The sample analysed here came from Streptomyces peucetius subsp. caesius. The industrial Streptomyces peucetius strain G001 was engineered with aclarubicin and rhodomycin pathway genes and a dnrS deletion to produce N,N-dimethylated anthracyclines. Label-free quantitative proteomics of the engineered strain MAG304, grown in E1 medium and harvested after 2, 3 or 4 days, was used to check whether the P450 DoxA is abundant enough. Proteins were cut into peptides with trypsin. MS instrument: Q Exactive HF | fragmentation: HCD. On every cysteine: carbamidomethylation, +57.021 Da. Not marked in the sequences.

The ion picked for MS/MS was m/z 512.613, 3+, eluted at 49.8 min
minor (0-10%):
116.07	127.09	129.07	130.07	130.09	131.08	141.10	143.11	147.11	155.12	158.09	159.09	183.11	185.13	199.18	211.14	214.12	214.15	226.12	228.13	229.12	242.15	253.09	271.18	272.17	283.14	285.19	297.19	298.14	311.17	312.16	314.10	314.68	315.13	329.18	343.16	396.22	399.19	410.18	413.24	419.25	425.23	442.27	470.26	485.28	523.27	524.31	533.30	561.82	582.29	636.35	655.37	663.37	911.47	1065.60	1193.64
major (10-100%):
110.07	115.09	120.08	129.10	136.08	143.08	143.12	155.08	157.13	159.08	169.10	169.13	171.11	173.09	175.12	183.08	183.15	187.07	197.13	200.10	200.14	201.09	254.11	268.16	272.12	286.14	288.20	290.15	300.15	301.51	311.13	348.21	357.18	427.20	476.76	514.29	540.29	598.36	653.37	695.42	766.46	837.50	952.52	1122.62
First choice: AAEAAGIDALLLHDR
Estimated confidence: 0.99
Close rivals: -
Chemical formula: C66H110N20O22 | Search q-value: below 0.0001 | Measured neutral mass: 1534.817 Da | Order not fixed by the main ion series: none
Matched peaks: 110.07 -> imm(H) | 115.09 -> a2 | 129.07 -> AG internal | 143.08 -> b2 | 143.12 -> GI-CO internal | 157.13 -> AL-CO internal | 158.09 -> y1-NH3 | 159.08 -> DA-CO internal | 171.11 -> GI internal | 173.09 -> AE-CO internal | 175.12 -> y1 | 183.08 -> AE-H2O internal | 185.13 -> AL internal | 187.07 -> DA internal | 200.10 -> AAG internal | 201.09 -> AE internal | 229.12 -> ID internal | 242.15 -> AGI internal | 253.09 -> HD internal | 254.11 -> b3-H2O | 272.12 -> b3 | 286.14 -> GID internal | 290.15 -> y2 | 300.15 -> IDA internal | 343.16 -> b4 | 357.18 -> AGID internal | 410.18 -> y3-NH3 | 413.24 -> IDAL internal | 419.25 -> y7 2+ | 427.20 -> y3 | 476.76 -> y8 2+ | 523.27 -> y4-NH3 | 533.30 -> y9 2+ | 540.29 -> y4 | 561.82 -> y10 2+ | 636.35 -> y5-NH3 | 653.37 -> y5 | 766.46 -> y6 | 837.50 -> y7 | 952.52 -> y8 | 1065.60 -> y9 | 1122.62 -> y10